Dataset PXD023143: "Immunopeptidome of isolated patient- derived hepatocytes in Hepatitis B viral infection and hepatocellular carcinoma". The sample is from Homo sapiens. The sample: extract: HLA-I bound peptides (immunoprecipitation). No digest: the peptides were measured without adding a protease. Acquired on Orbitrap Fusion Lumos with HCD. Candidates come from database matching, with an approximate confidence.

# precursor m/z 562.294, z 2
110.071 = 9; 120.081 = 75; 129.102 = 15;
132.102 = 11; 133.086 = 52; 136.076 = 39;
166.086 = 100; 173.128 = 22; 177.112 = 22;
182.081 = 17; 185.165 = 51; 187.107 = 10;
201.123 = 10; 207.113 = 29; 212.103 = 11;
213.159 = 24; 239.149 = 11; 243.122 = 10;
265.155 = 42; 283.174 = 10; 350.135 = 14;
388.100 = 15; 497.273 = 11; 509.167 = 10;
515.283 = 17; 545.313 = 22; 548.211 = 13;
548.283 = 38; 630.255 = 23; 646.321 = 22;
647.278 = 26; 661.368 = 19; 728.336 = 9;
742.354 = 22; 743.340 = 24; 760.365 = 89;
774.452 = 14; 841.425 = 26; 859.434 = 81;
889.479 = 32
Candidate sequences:
- VLSGSAMNVVF [99%]
Molecular formula: C50H82N12O15S
Calculated mass: 1122.5743 Da
Matched intensity: 56%
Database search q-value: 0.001
Protein match: Carbamoyl-phosphate synthase [ammonia], mitochondrial (CPS1, P31327)
Species: Homo sapiens
Peak annotations: 166.086 is y(1), 265.155 is y(2), 213.159 is b(2), 515.283 is b(6), 646.321 is b(7), 760.365 is b(8), 859.434 is b(9), 497.273 is b(6)-H2O, 742.354 is b(8)-H2O, 743.340 is b(8)-NH3, 841.425 is b(9)-H2O, 185.165 is a(2), 173.128 is int. LS-CO, 201.123 is int. LS, 120.081 is Imm-F